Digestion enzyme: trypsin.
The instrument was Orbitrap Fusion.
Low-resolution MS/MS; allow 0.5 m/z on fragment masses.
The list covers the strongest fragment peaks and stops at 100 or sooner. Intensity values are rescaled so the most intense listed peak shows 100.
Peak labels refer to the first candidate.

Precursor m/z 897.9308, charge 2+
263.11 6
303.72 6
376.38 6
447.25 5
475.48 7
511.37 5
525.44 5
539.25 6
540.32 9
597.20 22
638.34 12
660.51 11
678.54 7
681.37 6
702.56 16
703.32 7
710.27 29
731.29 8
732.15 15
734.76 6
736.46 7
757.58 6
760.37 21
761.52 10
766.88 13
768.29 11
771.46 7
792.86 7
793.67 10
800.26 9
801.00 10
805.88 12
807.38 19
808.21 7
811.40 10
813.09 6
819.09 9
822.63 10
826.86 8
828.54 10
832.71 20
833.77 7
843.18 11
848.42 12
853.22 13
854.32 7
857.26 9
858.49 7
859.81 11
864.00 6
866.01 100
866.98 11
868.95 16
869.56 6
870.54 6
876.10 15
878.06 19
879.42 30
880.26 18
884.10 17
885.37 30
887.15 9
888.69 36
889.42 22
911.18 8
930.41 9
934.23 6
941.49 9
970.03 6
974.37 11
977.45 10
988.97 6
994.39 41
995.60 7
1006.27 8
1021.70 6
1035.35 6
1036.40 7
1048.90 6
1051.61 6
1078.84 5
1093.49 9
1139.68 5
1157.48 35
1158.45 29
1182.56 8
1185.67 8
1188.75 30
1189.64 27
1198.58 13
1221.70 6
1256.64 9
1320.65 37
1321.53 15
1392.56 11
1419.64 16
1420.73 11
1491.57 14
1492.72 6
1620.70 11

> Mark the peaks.
mz,ion
263.11,b2
447.25,a4
540.32,y4
597.20,y5
638.34,b5
710.27,y11^2
760.37,y6
761.52,y6 13C
766.88,y12^2
848.42,y13^2
888.69,parent-H2O^2
977.45,y8-NH3
994.39,y8
1035.35,b8
1157.48,y9
1158.45,y9 13C
1198.58,b9
1320.65,y10
1321.53,y10 13C
1392.56,b11
1419.64,y11
1420.73,y11 13C
1491.57,b12
1492.72,b12 13C
1620.70,b13

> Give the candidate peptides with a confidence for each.
VYIVYYSM(+15.99)YGHVER (0.99)

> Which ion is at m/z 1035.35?
The peak at m/z 1035.35 is assigned to b8, which represents the first 8 residues (VYIVYYSM), charge 1+.

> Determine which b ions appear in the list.
b2, b5, b8, b9, b11, b12 and b13.

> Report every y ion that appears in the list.
y4, y5, y6, y8, y9, y10, y11, y12 and y13.

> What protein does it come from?
NAD(P)H dehydrogenase (quinone) (KP509_35G040600, A0A8T2QGB4), residues 5 to 18.